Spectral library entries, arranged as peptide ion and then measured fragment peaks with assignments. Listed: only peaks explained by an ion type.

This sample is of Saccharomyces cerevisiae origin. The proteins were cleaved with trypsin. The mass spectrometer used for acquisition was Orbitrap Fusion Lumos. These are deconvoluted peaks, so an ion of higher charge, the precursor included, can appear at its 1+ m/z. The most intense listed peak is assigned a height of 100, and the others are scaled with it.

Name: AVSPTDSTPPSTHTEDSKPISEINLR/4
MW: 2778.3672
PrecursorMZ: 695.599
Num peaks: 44
181.097 1 internal PT-18
183.149 5 internal PI-28
185.092 4 internal SP
189.087 1 internal ST
199.108 3 internal PT
211.144 1 internal PI
216.134 2 internal SK
217.082 3 internal TD
240.135 1 b3-18
258.145 3 b3
268.130 1 internal SPT-18
286.139 2 internal SPT
296.125 2 internal PTD-18
314.135 5 internal PTD
401.168 4 internal SPTD
402.247 1 y3
502.215 2 internal PTDST
515.331 3 y4
621.296 2 internal PPSTHT
644.374 3 y5
653.071 2 y24^4
700.873 1 y12^2
731.406 23 y6
809.065 1 y22^3
810.919 1 y14-18^2
941.543 54 y8
1069.634 1 y9
1156.670 9 y10
1271.704 2 y11
1400.746 2 y12
1501.789 6 y13
1638.844 3 y14
1826.923 4 y16
1923.980 22 y17
2003.021 11 y18-18
2021.033 100 y18
2122.078 7 y19
2209.105 3 y20
2324.143 2 y21
2407.178 3 y22-18
2425.191 5 y22
2504.228 4 y23-18
2522.248 13 y23
2591.264 3 y24-18
ID confidence: confident